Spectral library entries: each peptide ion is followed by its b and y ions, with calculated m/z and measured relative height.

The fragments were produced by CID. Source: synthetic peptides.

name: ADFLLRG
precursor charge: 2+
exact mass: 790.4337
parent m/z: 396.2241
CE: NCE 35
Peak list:
187.071 | 3101 "b2"
232.140 | 1600 "y2"
303.192 | 3999 "y5^2"
334.140 | 2600 "b3"
345.224 | 10000 "y3"
358.708 | 5601 "b6^2"
360.706 | 200 "y6^2"
447.224 | 2800 "b4"
458.309 | 4399 "y4"
560.308 | 1000 "b5"
605.377 | 8799 "y5"
720.404 | 400 "y6"
//

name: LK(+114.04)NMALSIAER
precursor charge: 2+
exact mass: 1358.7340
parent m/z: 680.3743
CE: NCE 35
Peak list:
304.162 | 600 "y2"
356.229 | 2300 "b2"
375.199 | 2800 "y3"
436.737 | 100 "b7^2"
470.272 | 1300 "b3"
488.283 | 1801 "y4"
493.279 | 100 "b8^2"
502.763 | 200 "y9^2"
528.797 | 200 "b9^2"
575.315 | 4700 "y5"
593.318 | 300 "b10^2"
601.313 | 1500 "b4"
623.832 | 5801 "y10^2"
672.350 | 5200 "b5"
688.399 | 2800 "y6"
759.436 | 4299 "y7"
785.434 | 2400 "b6"
872.466 | 700 "b7"
890.476 | 2800 "y8"
985.550 | 1000 "b8"
1004.519 | 10000 "y9"
1056.587 | 500 "b9"
1185.630 | 700 "b10"
//

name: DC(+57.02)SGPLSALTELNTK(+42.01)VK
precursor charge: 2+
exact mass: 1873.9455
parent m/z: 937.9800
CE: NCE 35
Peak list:
276.065 | 200 "b2"
363.097 | 100 "b3"
416.287 | 1600 "y3"
420.118 | 200 "b4"
487.779 | 300 "y8^2"
517.334 | 2600 "y4"
544.322 | 200 "y9^2"
623.356 | 200 "y11^2"
630.255 | 2300 "b6"
631.377 | 4800 "y5"
717.287 | 2200 "b7"
728.424 | 2500 "y13^2"
744.461 | 6802 "y6"
756.935 | 1700 "y14^2"
788.324 | 2700 "b8"
800.451 | 2300 "y15^2"
815.393 | 300 "b15^2"
864.927 | 800 "b16^2"
873.504 | 7700 "y7"
880.467 | 1400 "y16^2"
901.408 | 4900 "b9"
974.552 | 10000 "y8"
1002.456 | 2500 "b10"
1087.636 | 9902 "y9"
1131.499 | 3201 "b11"
1158.673 | 8501 "y10"
1244.583 | 3301 "b12"
1245.705 | 9399 "y11"
1358.626 | 2000 "b13"
1455.842 | 2300 "y13"
1459.673 | 1899 "b14"
1512.863 | 1200 "y14"
1599.895 | 700 "y15"
1629.779 | 800 "b15"
1728.847 | 1200 "b16"
//

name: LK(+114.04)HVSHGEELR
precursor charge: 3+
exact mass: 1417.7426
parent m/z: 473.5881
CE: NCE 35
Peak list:
175.119 | 500 "y1"
209.126 | 600 "y3^2"
288.203 | 1100 "y2"
340.198 | 300 "b5^2"
356.229 | 1300 "b2"
370.688 | 3301 "y6^2"
408.727 | 2700 "b6^2"
414.204 | 2000 "y7^2"
417.246 | 1100 "y3"
437.238 | 600 "b7^2"
463.738 | 2600 "y8^2"
493.288 | 600 "b3"
501.759 | 700 "b8^2"
532.268 | 10000 "y9^2"
546.288 | 700 "y4"
566.281 | 1600 "b9^2"
592.357 | 900 "b4"
603.310 | 4800 "y5"
622.823 | 700 "b10^2"
653.337 | 3999 "y10^2"
679.389 | 700 "b5"
740.369 | 700 "y6"
827.401 | 2000 "y7"
926.469 | 200 "y8"
//

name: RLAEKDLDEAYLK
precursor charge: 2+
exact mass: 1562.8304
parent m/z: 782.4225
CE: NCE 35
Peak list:
260.197 | 800 "y2"
270.192 | 300 "b2"
341.230 | 900 "b3"
357.201 | 200 "b6^2"
413.743 | 300 "b7^2"
423.260 | 1600 "y3"
426.229 | 200 "y7^2"
470.272 | 2900 "b4"
471.256 | 1400 "b8^2"
494.297 | 2400 "y4"
535.777 | 400 "b9^2"
547.790 | 300 "y9^2"
571.296 | 1100 "b10^2"
598.367 | 1899 "b5"
612.311 | 100 "y10^2"
623.340 | 5898 "y5"
647.830 | 200 "y11^2"
652.828 | 2000 "b11^2"
704.372 | 200 "y12^2"
709.370 | 3301 "b12^2"
713.394 | 6699 "b6"
738.367 | 1100 "y6"
826.478 | 1700 "b7"
851.451 | 3799 "y7"
941.505 | 10000 "b8"
966.478 | 1300 "y8"
1070.548 | 3799 "b9"
1094.573 | 1100 "y9"
1141.585 | 2800 "b10"
1223.615 | 200 "y10"
1294.652 | 200 "y11"
1304.648 | 4500 "b11"
1407.737 | 300 "y12"
1417.732 | 2300 "b12"
//

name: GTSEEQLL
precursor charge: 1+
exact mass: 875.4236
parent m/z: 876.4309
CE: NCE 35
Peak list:
373.245 | 200 "y3"
375.151 | 100 "b4"
502.287 | 200 "y4"
504.194 | 300 "b5"
632.252 | 1200 "b6"
718.362 | 200 "y6"
745.336 | 10000 "b7"
//

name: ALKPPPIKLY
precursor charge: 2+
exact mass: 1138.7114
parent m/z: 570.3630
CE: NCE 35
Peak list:
182.081 | 300 "y1"
185.128 | 100 "b2"
295.165 | 600 "y2"
313.223 | 400 "b3"
410.276 | 200 "b4"
414.255 | 700 "y7^2"
423.260 | 500 "y3"
478.302 | 2000 "y8^2"
479.826 | 2900 "b9^2"
534.844 | 200 "y9^2"
633.397 | 200 "y5"
717.466 | 600 "b7"
730.450 | 600 "y6"
827.503 | 10000 "y7"
845.561 | 1000 "b8"
955.598 | 200 "y8"
958.645 | 200 "b9"
//

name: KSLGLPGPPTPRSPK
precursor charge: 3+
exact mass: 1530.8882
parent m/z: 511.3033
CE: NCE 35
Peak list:
216.134 | 100 "b2"
375.729 | 200 "b8^2"
440.256 | 1100 "y8^2"
468.767 | 100 "y9^2"
499.324 | 2400 "b5"
517.293 | 1400 "y10^2"
573.835 | 300 "y11^2"
584.352 | 700 "y5"
602.346 | 1200 "y12^2"
644.872 | 300 "b13^2"
653.398 | 1400 "b7"
658.888 | 2200 "y13^2"
685.399 | 200 "y6"
693.399 | 1100 "b14^2"
702.404 | 10000 "y14^2"
782.452 | 1300 "y7"
1033.579 | 300 "y10"
//